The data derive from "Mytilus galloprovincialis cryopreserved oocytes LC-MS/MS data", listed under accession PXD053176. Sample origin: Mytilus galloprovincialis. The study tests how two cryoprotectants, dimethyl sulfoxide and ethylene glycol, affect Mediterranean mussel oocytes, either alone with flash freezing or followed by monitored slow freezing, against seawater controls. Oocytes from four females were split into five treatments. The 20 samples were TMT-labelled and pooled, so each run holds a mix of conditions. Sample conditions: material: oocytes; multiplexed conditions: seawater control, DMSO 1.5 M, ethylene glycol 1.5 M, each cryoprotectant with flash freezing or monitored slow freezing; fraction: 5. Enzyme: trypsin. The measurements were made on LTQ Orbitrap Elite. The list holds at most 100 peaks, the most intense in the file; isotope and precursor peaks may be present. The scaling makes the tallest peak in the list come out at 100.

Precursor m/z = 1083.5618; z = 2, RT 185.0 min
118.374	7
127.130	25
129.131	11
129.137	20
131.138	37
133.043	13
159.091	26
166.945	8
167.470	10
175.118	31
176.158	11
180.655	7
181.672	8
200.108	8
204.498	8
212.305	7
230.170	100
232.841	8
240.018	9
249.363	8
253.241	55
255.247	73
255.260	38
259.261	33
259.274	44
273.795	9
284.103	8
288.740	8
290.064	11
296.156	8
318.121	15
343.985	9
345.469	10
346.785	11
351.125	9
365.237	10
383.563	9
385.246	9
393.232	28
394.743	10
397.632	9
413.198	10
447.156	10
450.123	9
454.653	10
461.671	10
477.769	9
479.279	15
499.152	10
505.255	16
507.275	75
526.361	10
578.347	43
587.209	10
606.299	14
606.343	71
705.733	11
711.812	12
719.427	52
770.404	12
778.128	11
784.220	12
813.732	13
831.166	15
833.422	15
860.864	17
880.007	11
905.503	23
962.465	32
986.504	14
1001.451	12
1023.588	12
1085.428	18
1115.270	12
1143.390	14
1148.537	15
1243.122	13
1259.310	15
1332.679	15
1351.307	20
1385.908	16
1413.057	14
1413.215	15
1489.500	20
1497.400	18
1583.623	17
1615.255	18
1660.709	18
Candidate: [+229.1629]-YNVLWIADEVQTGLC[+57.0215]R (high)
PTMs: a TMT 6/10/11-plex tag on the N-terminus and carbamidomethylation on C15 | Theoretical neutral mass: 2165.1142 Da | Error: -2.4 ppm | Intensity explained: 42% | Bond coverage: 11 of 15 | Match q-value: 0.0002 | Residues whose order the peaks leave open: A7-D8, V10-Q11, G13-C15
Peak annotations:
127.130 → reporter
129.131 → reporter
129.137 → reporter
131.138 → reporter
133.043 → immonium C(cam)
159.091 → immonium W
175.118 → y(1)
230.170 → intact tag
318.121 → y(2)-NH3
365.237 → a(1)
393.232 → b(1)
479.279 → a(2)
505.255 → y(4)
507.275 → b(2)
578.347 → a(3)
606.299 → y(5)
606.343 → b(3)
719.427 → b(4)
833.422 → y(7)
905.503 → b(5)
962.465 → y(8)
1148.537 → y(10)